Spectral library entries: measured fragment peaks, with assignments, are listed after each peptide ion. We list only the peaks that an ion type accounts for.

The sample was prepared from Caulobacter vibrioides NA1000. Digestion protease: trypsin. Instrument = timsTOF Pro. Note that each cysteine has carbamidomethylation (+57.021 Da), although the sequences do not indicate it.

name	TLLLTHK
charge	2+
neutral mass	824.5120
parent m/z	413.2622
m/z, Rel. Int., assignment
724.471, 0.07, y6
611.388, 1.00, y5
498.304, 0.32, y4
480.296, 0.05, y4-18
385.216, 0.27, y3
328.223, 0.12, b3
310.217, 0.05, b3-18
284.173, 0.12, y2
266.160, 0.08, y2-18
P(correct): 99%

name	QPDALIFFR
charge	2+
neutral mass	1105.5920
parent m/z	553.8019
m/z, Rel. Int., assignment
978.540, 0.15, y8
914.471, 0.06, b8-18
881.484, 0.55, y7
766.457, 0.11, y6
695.424, 0.63, y5
620.339, 0.23, b6-18
582.338, 1.00, y4
469.254, 0.90, y3
452.228, 0.05, y3-17
413.237, 0.03, DALI internal
395.155, 0.62, b4-17
394.172, 0.05, b4-18
324.119, 0.67, b3-17
323.136, 0.05, b3-18
322.183, 0.16, y2
305.160, 0.03, y2-17
209.092, 0.19, b2-17
208.107, 0.06, b2-18
P(correct): 99%

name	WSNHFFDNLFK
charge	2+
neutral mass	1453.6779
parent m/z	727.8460
m/z, Rel. Int., assignment
1454.684, 1.00, prec
1268.610, 0.11, y10
1251.583, 0.03, y10-17
1161.508, 0.08, b9
1067.531, 0.12, y8
1048.424, 0.09, b8
1031.396, 0.03, b8-17
934.379, 0.05, b7
930.474, 0.07, y7
917.370, 0.06, b7-17
819.356, 0.04, b6
783.398, 0.07, y6
719.337, 0.08, prec-17^2+
718.837, 0.01, prec-18^2+
672.285, 0.07, b5
654.797, 0.02, b10^2+
654.273, 0.03, b5-18
636.335, 0.04, y5
591.288, 0.06, y9^2+
547.225, 0.02, HFFD internal
524.214, 0.07, FFDN internal
521.306, 0.08, y4
516.200, 0.01, b8-17^2+
508.194, 0.02, b4-17
370.148, 0.02, b3-18
294.178, 0.06, y2
P(correct): 99%